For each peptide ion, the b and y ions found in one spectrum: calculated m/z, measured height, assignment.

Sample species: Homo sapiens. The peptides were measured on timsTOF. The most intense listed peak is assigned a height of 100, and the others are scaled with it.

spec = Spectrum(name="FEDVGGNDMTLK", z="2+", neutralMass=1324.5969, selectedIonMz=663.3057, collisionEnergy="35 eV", mz=[277.118, 361.245, 392.145, 491.214, 492.285, 548.235, 607.312, 721.355, 778.376, 835.398, 934.466, 1049.493, 1178.536], ab=[39, 35, 42, 49, 94, 50, 46, 25, 56, 100, 72, 82, 46], annotation=["b2+", "y3+", "b3+", "b4+", "y4+", "b5+", "y5+", "y6+", "y7+", "y8+", "y9+", "y10+", "y11+"])

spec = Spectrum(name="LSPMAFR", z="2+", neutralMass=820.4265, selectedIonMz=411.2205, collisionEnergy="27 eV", mz=[322.187, 393.224, 500.254, 524.265, 708.350], ab=[26, 100, 48, 50, 86], annotation=["y2+", "y3+", "b5+", "y4+", "y6+"])

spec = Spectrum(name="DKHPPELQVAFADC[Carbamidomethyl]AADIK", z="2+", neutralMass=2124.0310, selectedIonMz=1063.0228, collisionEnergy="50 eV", mz=[381.188, 517.298, 677.329, 704.336, 1010.461, 1115.584], ab=[86, 39, 34, 100, 74, 34], annotation=["b3+", "y5+", "y6+", "b6+", "y9+", "b10+"])

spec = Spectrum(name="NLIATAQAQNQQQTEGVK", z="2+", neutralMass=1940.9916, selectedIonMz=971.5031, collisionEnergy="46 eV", mz=[341.218, 412.255, 513.303, 533.293, 584.340, 661.352, 712.399, 783.436, 789.410, 911.495, 917.469, 1025.537, 1031.512, 1159.570, 1230.607, 1358.666, 1429.703], ab=[100, 58, 9, 44, 78, 21, 33, 55, 39, 46, 21, 44, 57, 67, 42, 22, 37], annotation=["b3+", "b4+", "b5+", "y5+", "b6+", "y6+", "b7+", "b8+", "y7+", "b9+", "y8+", "b10+", "y9+", "y10+", "y11+", "y12+", "y13+"])

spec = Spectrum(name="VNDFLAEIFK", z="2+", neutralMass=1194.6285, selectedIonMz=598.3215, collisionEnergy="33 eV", mz=[329.146, 407.265, 476.214, 536.308, 607.345, 720.429, 867.497, 982.524, 1096.567], ab=[66, 42, 64, 54, 100, 50, 80, 79, 30], annotation=["b3+", "y3+", "b4+", "y4+", "y5+", "y6+", "y7+", "y8+", "y9+"])

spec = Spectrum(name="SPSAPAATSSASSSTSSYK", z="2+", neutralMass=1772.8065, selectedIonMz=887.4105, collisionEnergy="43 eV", mz=[272.124, 343.161, 484.240, 582.288, 683.336, 759.352, 770.368, 846.384, 857.400, 1004.453, 1091.485, 1192.533, 1263.570, 1431.660], ab=[55, 100, 27, 56, 55, 33, 61, 73, 60, 40, 93, 45, 83, 59], annotation=["b3+", "b4+", "y4+", "b7+", "b8+", "y7+", "b9+", "y8+", "b10+", "y10+", "y11+", "y12+", "y13+", "y15+"])

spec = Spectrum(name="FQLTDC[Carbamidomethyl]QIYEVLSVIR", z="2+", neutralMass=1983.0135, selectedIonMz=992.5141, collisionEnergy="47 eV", mz=[276.134, 288.203, 387.271, 389.218, 474.303, 490.266, 587.388, 605.293, 686.456, 765.324, 815.499, 893.382, 978.562, 1006.466, 1091.646, 1219.704, 1379.735, 1494.762, 1595.810], ab=[33, 75, 52, 68, 40, 63, 47, 100, 37, 23, 32, 24, 59, 32, 36, 28, 12, 37, 16], annotation=["b2+", "y2+", "y3+", "b3+", "y4+", "b4+", "y5+", "b5+", "y6+", "b6+", "y7+", "b7+", "y8+", "b8+", "y9+", "y10+", "y11+", "y12+", "y13+"])

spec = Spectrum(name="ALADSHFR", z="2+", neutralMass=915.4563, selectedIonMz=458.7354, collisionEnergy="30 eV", mz=[256.166, 322.187, 459.246, 546.278, 661.305, 732.342, 845.426], ab=[49, 29, 39, 100, 75, 59, 46], annotation=["b3+", "y2+", "y3+", "y4+", "y5+", "y6+", "y7+"])

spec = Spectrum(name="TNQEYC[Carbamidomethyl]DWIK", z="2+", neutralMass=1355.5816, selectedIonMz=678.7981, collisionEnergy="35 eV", mz=[344.156, 473.199, 561.303, 721.334, 884.397, 1013.440, 1141.498, 1255.541], ab=[100, 85, 65, 56, 50, 36, 51, 57], annotation=["b3+", "b4+", "y4+", "y5+", "y6+", "y7+", "y8+", "y9+"])

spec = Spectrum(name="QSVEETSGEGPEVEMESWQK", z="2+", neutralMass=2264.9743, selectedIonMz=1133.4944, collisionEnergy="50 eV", mz=[444.209, 573.251, 674.299, 677.325, 761.331, 808.366, 937.408, 1004.417, 1165.519], ab=[36, 100, 69, 37, 31, 55, 63, 63, 28], annotation=["b4+", "b5+", "b6+", "y5+", "b7+", "y6+", "y7+", "b10+", "y9+"])